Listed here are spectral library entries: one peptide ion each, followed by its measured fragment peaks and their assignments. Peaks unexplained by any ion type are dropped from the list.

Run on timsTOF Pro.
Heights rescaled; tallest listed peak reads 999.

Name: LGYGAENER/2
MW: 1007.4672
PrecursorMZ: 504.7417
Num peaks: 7
286.15 171 y2-H2O
418.20 348 y3
419.68 220 y7(2+)
547.25 185 y4
618.28 237 y5
675.30 999 y6
895.39 686 y8
Est. probability: 0.99